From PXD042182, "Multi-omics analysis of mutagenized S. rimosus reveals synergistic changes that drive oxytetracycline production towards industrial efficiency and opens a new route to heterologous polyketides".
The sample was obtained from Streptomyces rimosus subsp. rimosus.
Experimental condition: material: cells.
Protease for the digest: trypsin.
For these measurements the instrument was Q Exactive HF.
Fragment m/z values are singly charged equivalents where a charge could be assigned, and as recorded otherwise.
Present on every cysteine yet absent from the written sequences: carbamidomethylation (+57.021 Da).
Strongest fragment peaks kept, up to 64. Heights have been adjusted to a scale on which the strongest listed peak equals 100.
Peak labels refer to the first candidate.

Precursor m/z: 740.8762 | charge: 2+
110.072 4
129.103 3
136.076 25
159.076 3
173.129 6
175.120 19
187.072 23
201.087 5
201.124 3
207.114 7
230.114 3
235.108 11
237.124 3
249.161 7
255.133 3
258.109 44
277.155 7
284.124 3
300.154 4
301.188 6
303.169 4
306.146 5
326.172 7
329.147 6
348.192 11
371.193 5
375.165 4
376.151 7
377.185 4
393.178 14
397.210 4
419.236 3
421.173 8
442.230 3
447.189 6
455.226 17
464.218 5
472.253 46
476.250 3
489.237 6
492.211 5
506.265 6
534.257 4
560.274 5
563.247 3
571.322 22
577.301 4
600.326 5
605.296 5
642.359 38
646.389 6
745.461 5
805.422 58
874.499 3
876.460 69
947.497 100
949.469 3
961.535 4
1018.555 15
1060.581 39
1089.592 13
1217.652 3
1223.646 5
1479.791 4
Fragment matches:
  136.08 imm. Y
  159.08 a2
  175.12 y1
  187.07 b2
  201.09 internal-EA
  207.11 internal-AY-CO
  230.11 a3
  235.11 internal-AY
  249.16 internal-YL-CO
  258.11 b3
  277.16 internal-YL
  306.15 internal-AAY
  348.19 internal-AYL
  377.19 internal-AAYA
  393.18 a4
  397.21 internal-VPAE
  421.17 b4
  455.23 y4-NH3
  472.25 y4
  506.27 a5
  534.26 b5
  571.32 y5
  577.30 a6
  605.30 b6
  642.36 y6
  805.42 y7
  876.46 y8
  947.50 y9
  1060.58 y10
  1223.65 y11
Best candidate: GEAYLAAYAVPAER - 0.99
Modified residues: none; Mass error: +1.4 ppm; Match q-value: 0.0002